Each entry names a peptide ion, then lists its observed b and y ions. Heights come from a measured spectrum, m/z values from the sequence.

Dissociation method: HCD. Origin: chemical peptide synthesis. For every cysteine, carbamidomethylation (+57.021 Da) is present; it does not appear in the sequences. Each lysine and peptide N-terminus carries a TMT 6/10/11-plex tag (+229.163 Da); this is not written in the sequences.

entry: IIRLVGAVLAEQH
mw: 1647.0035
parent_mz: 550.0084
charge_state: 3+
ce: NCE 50
mz: [156.077, 306.723, 343.254, 363.265, 412.800, 441.310, 456.338, 476.829, 484.215, 526.363, 582.905, 612.439, 618.424, 725.523, 824.592, 881.613, 952.651, 1051.719, 1164.803]
h: [1000, 90, 210, 10, 20, 120, 120, 410, 10, 320, 120, 30, 30, 10, 10, 50, 140, 100, 20]
assignment: ["y1", "b3^2", "b1", "b4^2", "b5^2", "b6^2", "b2", "b7^2", "y4", "b8^2", "b9^2", "b3", "b10^2", "b4", "b5", "b6", "b7", "b8", "b9"]

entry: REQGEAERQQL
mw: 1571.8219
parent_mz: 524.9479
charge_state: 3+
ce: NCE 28
mz: [132.102, 193.639, 258.161, 350.701, 372.704, 388.219, 415.222, 450.740, 515.262, 544.320, 593.312, 657.342, 744.400, 1058.522]
h: [170, 90, 440, 160, 80, 110, 670, 180, 1000, 330, 510, 150, 450, 110]
assignment: ["y1", "b1^2", "b2^2", "b4^2", "y6^2", "y3", "b5^2", "b6^2", "b7^2", "y4", "b8^2", "b9^2", "y6", "y9"]

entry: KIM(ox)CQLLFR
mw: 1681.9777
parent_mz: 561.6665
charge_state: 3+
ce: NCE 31
mz: [175.119, 294.218, 322.187, 350.760, 424.277, 435.271, 492.244, 504.293, 548.355, 568.322, 587.428, 624.864, 676.414, 681.406, 754.940, 836.445, 983.480, 1096.564]
h: [1000, 425, 80, 345, 207, 103, 34, 80, 161, 540, 69, 839, 172, 942, 402, 241, 115, 57]
assignment: ["y1", "b1^2", "y2", "b2^2", "b3^2", "y3", "y7^2", "b4^2", "y4", "b5^2", "b1", "b6^2", "y5", "b7^2", "b8^2", "y6", "y7", "y8"]

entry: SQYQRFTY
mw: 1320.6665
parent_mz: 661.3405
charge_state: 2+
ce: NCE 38
mz: [182.081, 283.129, 317.202, 445.261, 446.746, 520.280, 570.804, 586.298, 608.324, 714.357, 736.383, 877.420, 1005.479]
h: [270, 480, 440, 940, 1000, 110, 270, 120, 820, 130, 580, 260, 230]
assignment: ["y1", "y2", "b1", "b2", "b5^2", "b6^2", "b7^2", "y4", "b3", "y5", "b4", "y6", "y7"]

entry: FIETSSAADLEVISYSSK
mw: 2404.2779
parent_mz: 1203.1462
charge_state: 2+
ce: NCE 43
mz: [376.276, 377.239, 463.308, 490.323, 550.340, 619.365, 713.403, 720.413, 800.435, 807.445, 894.477, 913.519, 965.514, 1012.588, 1036.551, 1151.578, 1254.714, 1264.662, 1393.705]
h: [290, 1000, 230, 410, 260, 530, 160, 210, 220, 150, 140, 130, 100, 60, 90, 340, 40, 60, 110]
assignment: ["y1", "b1", "y2", "b2", "y3", "b3", "y4", "b4", "y5", "b5", "b6", "y6", "b7", "y7", "b8", "b9", "y9", "b10", "b11"]

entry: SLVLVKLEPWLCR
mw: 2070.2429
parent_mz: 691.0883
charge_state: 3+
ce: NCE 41
mz: [175.119, 317.202, 335.150, 430.286, 448.234, 529.355, 549.886, 606.428, 634.313, 642.439, 665.879, 670.950, 715.413, 719.476, 731.366, 741.507, 771.955, 812.516, 821.489, 860.408, 869.058, 878.031, 949.073, 973.492, 1330.750, 1429.819, 1542.903]
h: [420, 440, 110, 490, 70, 600, 570, 260, 60, 520, 90, 730, 100, 160, 1000, 300, 100, 140, 110, 150, 40, 60, 50, 220, 100, 60, 60]
assignment: ["y1", "b1", "y2", "b2", "y3", "b3", "b6^2", "b7^2", "y4", "b4", "y8^2", "b8^2", "y9^2", "b9^2", "y5", "b5", "y10^2", "b10^2", "y11^2", "y6", "b11^2", "y12^2", "b12^2", "y7", "y8", "y9", "y10"]

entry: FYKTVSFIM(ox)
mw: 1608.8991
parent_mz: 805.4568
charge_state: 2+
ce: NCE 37
mz: [166.053, 279.137, 377.239, 499.807, 540.302, 549.342, 592.858, 666.392, 722.934, 897.560, 998.608, 1097.676, 1184.708, 1331.776]
h: [140, 60, 130, 260, 70, 400, 1000, 730, 360, 80, 100, 70, 110, 50]
assignment: ["y1", "y2", "b1", "b4^2", "b2", "b5^2", "b6^2", "b7^2", "b8^2", "b3", "b4", "b5", "b6", "b7"]

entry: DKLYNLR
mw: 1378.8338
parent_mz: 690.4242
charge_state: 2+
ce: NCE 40
mz: [175.119, 288.203, 345.197, 402.246, 489.805, 518.329, 546.826, 565.309, 603.368, 678.393, 702.455, 815.539, 978.602, 1035.651, 1092.645]
h: [1000, 110, 590, 60, 80, 310, 260, 60, 80, 50, 90, 60, 30, 90, 80]
assignment: ["y1", "y2", "b1", "y3", "b4^2", "y6^2", "b5^2", "y4", "b6^2", "y5", "b2", "b3", "b4", "y6", "b5"]

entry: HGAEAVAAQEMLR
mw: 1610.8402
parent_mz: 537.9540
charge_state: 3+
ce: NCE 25
mz: [175.119, 212.629, 248.147, 288.203, 312.669, 338.676, 348.187, 367.229, 374.195, 397.722, 409.713, 419.243, 433.240, 459.247, 468.759, 495.288, 532.788, 548.286, 597.309, 624.330, 662.829, 676.345, 695.367, 747.382, 794.436, 818.419, 865.473, 917.487, 936.510, 988.524]
h: [60, 10, 60, 30, 240, 60, 1000, 10, 50, 370, 40, 70, 330, 30, 50, 30, 30, 170, 60, 100, 20, 240, 390, 350, 130, 450, 50, 70, 20, 10]
assignment: ["y1", "b2^2", "b3^2", "y2", "b4^2", "y5^2", "b5^2", "b1", "y6^2", "b6^2", "y7^2", "y3", "b7^2", "y8^2", "b8^2", "b3", "b9^2", "y4", "b10^2", "b4", "b11^2", "y5", "b5", "y6", "b6", "y7", "b7", "y8", "b8", "y9"]

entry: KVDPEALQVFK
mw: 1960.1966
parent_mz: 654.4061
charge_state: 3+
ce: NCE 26
mz: [343.752, 376.276, 401.265, 514.313, 523.344, 549.832, 580.847, 606.374, 622.413, 670.403, 719.937, 750.471, 793.471, 801.523, 863.555, 934.592, 1098.656, 1160.688, 1211.740]
h: [10, 50, 1000, 60, 180, 110, 20, 160, 120, 270, 160, 80, 20, 30, 30, 20, 10, 320, 20]
assignment: ["b2^2", "y1", "b3^2", "b5^2", "y2", "b6^2", "y8^2", "b7^2", "y3", "b8^2", "b9^2", "y4", "b10^2", "b3", "y5", "y6", "b6", "y8", "b7"]

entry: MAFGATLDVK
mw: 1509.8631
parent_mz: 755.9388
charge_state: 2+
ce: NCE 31
mz: [361.211, 376.276, 432.248, 475.344, 579.316, 590.371, 636.338, 703.455, 804.503, 932.561, 1036.533, 1079.630, 1135.602, 1150.667]
h: [360, 600, 430, 1000, 170, 170, 170, 120, 160, 390, 890, 200, 150, 330]
assignment: ["b1", "y1", "b2", "y2", "b3", "y3", "b4", "y4", "y5", "y7", "b8", "y8", "b9", "y9"]

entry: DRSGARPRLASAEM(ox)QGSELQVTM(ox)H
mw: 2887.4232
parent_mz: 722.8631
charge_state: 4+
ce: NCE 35
mz: [156.077, 303.112, 345.197, 404.160, 436.749, 437.260, 489.950, 503.228, 532.964, 581.976, 588.330, 624.662, 631.287, 643.669, 645.352, 672.680, 715.694, 734.421, 744.371, 753.388, 796.075, 798.942, 829.097, 862.780, 872.460, 911.792, 960.445, 1017.467]
h: [1000, 140, 110, 200, 40, 20, 10, 90, 150, 110, 60, 90, 30, 80, 130, 40, 360, 30, 100, 170, 290, 80, 50, 60, 30, 40, 30, 30]
assignment: ["y1", "y2", "b1", "y3", "b6^2", "b10^3", "b12^3", "y4", "b13^3", "b14^3", "b3", "b15^3", "y5", "b16^3", "b4", "b17^3", "b18^3", "b12^2", "y6", "b19^3", "b20^3", "b13^2", "b21^3", "b22^3", "b14^2", "b23^3", "y8", "y9"]